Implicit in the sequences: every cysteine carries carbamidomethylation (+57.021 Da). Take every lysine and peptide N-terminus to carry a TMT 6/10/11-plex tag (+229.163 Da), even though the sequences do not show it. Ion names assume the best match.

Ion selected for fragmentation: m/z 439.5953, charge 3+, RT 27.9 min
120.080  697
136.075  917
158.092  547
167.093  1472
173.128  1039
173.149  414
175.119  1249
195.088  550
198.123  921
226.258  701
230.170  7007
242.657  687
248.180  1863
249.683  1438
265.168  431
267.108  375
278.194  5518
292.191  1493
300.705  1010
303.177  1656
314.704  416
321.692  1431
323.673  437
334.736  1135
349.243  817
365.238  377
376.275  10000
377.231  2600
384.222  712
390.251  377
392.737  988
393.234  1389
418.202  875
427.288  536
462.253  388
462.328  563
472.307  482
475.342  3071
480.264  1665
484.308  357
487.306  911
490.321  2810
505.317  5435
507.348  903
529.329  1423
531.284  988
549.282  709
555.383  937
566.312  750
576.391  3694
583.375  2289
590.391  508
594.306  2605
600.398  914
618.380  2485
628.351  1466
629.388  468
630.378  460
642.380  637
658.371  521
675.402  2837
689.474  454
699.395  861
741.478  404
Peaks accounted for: [(376.28, "y1"), (505.32, "y2"), (642.38, "y3"), (321.69, "y3^2"), (699.40, "y4"), (490.32, "b2"), (618.38, "b3"), (675.40, "b4"), (487.31, "y2-H2O"), (472.31, "b2-H2O"), (658.37, "b4-NH3"), (462.25, "b6-H2O^2"), (349.24, "a1"), (462.33, "a2"), (590.39, "a3"), (120.08, "imm(F)"), (230.17, "cleaved tag")]
Likeliest peptide: FLQGHEK, confident
Calculated mass: 1315.7654 Da | Mass error: -1.0 ppm | Backbone bonds with an ion: 5 of 6 | Precursor neutral mass: 1315.764 Da | Stretches of unproven order: F1-L2

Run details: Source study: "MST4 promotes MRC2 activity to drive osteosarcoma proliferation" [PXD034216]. This sample is of Homo sapiens origin. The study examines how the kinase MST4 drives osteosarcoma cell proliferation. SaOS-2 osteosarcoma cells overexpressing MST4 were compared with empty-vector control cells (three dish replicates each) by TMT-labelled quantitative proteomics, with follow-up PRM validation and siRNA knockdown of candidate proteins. The sample: strain: SaOS-2; material: osteosarcoma cells; tmt mix: MST4 overexpression and empty vector control, three replicates each. The peptides result from digestion with trypsin. Instrument = Orbitrap Fusion; fragmentation = HCD.